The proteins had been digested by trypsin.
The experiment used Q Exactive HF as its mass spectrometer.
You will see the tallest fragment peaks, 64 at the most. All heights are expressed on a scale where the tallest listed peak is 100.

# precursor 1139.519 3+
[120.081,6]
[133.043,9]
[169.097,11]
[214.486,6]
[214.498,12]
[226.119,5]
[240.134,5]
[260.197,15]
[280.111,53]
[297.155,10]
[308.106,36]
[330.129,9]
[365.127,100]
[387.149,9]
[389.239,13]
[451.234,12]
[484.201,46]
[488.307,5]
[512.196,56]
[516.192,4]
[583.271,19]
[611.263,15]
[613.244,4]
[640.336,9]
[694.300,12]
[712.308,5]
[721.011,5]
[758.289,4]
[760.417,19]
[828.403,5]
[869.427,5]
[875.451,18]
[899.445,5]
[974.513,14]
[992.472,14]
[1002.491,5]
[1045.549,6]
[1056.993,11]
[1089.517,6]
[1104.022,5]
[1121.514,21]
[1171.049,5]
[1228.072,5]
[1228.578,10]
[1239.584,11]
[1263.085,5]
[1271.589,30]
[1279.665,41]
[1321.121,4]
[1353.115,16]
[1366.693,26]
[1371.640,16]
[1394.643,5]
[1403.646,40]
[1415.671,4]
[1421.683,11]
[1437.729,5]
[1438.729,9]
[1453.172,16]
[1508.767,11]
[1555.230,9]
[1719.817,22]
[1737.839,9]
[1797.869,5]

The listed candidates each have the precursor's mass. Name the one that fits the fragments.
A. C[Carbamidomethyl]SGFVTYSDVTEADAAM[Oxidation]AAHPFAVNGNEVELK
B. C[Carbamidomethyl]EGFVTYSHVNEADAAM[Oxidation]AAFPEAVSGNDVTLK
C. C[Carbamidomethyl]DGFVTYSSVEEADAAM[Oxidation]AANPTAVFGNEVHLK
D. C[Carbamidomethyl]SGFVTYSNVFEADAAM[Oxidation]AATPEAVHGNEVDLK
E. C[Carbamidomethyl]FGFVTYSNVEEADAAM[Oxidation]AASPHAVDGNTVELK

C[Carbamidomethyl]FGFVTYSNVEEADAAM[Oxidation]AASPHAVDGNTVELK, labeled E. Match counts for b and y ions: 3 for A, 3 for B, 1 for C, 1 for D and 30 for E.

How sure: 0.99
Peak assignments: 120.081 F immonium; 133.043 a1; 260.197 y2; 280.111 a2; 308.106 b2; 330.129 internal-EEA; 365.127 b3; 387.149 internal-EADA; 389.239 y3; 451.234 internal-FGFV; 484.201 a4; 488.307 y4; 512.196 b4; 583.271 a5; 611.263 b5; 640.336 y12++; 694.300 b6-H2O; 712.308 b6; 760.417 y7; 828.403 y16++; 875.451 y8; 899.445 y18++; 974.513 y9; 992.472 y20++; 1045.549 y10; 1056.993 y21++; 1089.517 y22-CH4SO++; 1121.514 y22++; 1171.049 y23++; 1228.072 y24++; 1228.578 y24++ 13C; 1239.584 y25-CH4SO++; 1263.085 y25-NH3++; 1271.589 y25++; 1279.665 y12; 1321.121 y26-CH4SO++; 1353.115 y26++; 1366.693 y13; 1371.640 y27-CH4SO++; 1394.643 y27-H2O++; 1403.646 y27++; 1437.729 y14; 1453.172 y28++; 1508.767 y15; 1555.230 y30++; 1797.869 y18